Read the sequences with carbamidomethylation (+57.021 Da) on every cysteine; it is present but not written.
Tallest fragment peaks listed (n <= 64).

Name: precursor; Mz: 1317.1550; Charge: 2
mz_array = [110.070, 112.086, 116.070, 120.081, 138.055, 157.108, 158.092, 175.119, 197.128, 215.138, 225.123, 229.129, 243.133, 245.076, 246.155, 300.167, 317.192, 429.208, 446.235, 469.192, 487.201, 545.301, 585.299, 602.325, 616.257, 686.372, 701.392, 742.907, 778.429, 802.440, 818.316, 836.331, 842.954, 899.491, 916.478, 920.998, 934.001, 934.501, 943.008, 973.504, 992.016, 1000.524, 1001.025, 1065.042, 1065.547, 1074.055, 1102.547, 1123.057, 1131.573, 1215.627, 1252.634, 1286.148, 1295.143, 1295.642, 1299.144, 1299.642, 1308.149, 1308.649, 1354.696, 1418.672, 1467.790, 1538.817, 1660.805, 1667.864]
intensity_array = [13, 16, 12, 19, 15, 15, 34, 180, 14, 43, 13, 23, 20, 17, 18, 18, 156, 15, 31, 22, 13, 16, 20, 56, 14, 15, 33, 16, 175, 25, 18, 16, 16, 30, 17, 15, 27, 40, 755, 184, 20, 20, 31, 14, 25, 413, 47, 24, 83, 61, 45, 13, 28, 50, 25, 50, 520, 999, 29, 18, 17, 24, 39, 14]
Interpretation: EIEDFDSLEALRLEGNTVGVEAAR [99%]
PTMs: none
Elemental formula: C112H181N31O42
Share of listed intensity explained: 95%
Source protein: Ran GTPase-activating protein 1 (RANGAP1, P46060)
Residues: 44-67
Measured neutral mass: 2632.295 Da
Annotation:
112.086 → Imm-R-NH3
120.081 → Imm-F
157.108 → y1-H2O
158.092 → y1-NH3
175.119 → y1
215.138 → a2
225.123 → b2-H2O
229.129 → y2-NH3
243.133 → b2
245.076 → int(ED)
246.155 → y2
300.167 → y3-NH3
317.192 → y3
429.208 → y4-NH3
446.235 → y4
469.192 → b4-H2O
487.201 → b4
545.301 → y5
585.299 → y6-NH3
602.325 → y6
616.257 → b5-H2O
686.372 → y13^2
701.392 → y7
742.907 → y14^2
778.429 → y15^2
802.440 → y8
818.316 → b7-H2O
836.331 → b7
842.954 → y16^2
899.491 → y17^2
916.478 → y9
934.001 → y18-H2O^2
934.501 → y18-NH3^2
943.008 → y18^2
973.504 → y10
992.016 → y19-NH3^2
1000.524 → y19^2
1001.025 → y19^2 M+1
1065.042 → y20-H2O^2
1065.547 → y20-NH3^2
1074.055 → y20^2
1102.547 → y11
1123.057 → y21-NH3^2
1131.573 → y21^2
1215.627 → y12
1252.634 → y23^2
1308.149 → prec-H2O^2
1308.649 → prec-NH3^2
1354.696 → y13-NH3
1418.672 → b12
1467.790 → y14-NH3
1538.817 → y15-NH3
1660.805 → b14
1667.864 → y16-NH3

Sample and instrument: Sampled organism(s): Homo sapiens. Experimental condition: strain: HEK293; material: cells; extract: total proteome; method: SILAC labelling; fraction: 01. Digestion: trypsin. Peptides were fragmented with HCD.